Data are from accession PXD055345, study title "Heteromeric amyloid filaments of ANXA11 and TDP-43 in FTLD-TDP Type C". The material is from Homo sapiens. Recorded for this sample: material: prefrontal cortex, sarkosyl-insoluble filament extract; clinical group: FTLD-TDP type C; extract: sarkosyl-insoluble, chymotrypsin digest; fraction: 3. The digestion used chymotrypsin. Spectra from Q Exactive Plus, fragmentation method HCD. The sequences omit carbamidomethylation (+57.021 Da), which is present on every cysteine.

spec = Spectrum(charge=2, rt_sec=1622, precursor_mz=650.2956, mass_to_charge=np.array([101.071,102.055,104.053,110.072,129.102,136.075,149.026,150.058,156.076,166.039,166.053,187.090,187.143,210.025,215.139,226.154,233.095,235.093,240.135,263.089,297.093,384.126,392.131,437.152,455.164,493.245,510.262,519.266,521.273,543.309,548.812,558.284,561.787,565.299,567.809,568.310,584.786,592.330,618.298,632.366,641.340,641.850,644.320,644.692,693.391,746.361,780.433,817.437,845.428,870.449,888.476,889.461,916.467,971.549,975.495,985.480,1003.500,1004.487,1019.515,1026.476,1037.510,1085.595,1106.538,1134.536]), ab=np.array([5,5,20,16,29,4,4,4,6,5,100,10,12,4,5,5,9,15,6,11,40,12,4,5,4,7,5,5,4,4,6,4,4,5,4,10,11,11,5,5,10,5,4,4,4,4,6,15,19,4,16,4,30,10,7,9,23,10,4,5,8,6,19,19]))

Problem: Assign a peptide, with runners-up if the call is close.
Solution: ICQRSTVASMM[Oxidation], probability 0.99

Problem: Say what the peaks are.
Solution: 101.071 [immonium Q], 102.055 [y1-CH4SO], 104.053 [immonium M], 166.053 [y1], 233.095 [y2-CH4SO], 297.093 [y2], 384.126 [y3], 437.152 [y4-H2O], 455.164 [y4], 493.245 [b9-H2O++], 558.284 [b4], 618.298 [precursor-CH4SO++], 746.361 [b6], 817.437 [a7], 845.428 [b7], 888.476 [a8], 916.467 [b8], 985.480 [b9-H2O], 1003.500 [b9], 1026.476 [y9], 1106.538 [a10], 1134.536 [b10]

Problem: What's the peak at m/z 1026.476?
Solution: The annotation at m/z 1026.476 is y9, which stands for the last 9 residues (QRSTVASMM), charge 1+.